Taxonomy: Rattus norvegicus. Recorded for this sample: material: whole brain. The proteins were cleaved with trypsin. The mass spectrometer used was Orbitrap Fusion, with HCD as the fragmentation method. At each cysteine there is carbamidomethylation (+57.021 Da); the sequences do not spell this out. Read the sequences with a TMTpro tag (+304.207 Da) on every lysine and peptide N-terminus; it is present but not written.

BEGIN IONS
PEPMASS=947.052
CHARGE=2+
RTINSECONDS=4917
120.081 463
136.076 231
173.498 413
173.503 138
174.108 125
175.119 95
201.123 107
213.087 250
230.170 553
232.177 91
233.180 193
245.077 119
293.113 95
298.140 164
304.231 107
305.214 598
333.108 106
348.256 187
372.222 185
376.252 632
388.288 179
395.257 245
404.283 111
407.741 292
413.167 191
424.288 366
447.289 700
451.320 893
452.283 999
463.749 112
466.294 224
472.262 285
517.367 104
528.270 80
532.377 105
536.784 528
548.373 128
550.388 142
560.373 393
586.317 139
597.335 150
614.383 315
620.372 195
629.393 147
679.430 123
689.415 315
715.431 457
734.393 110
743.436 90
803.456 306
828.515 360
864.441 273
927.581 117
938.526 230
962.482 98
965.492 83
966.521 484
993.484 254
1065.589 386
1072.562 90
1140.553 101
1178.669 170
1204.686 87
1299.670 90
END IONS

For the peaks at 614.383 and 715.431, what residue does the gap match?
The separation is 101.048, consistent with threonine (T) at residue mass 101.048.

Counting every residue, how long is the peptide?
11 residues.

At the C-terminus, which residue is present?
Lysine, symbol K.

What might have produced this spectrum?
1. AAIENYVLTYK (near certain, 99%)

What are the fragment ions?
136.076,immonium Y
305.214,tag ion
348.256,a1
376.252,b1
447.289,b2
451.320,y1
532.377,a3
560.373,b3
614.383,y2
689.415,b4
715.431,y3
803.456,b5
828.515,y4
927.581,y5
938.526,a6
966.521,b6
1065.589,b7
1178.669,b8
1204.686,y7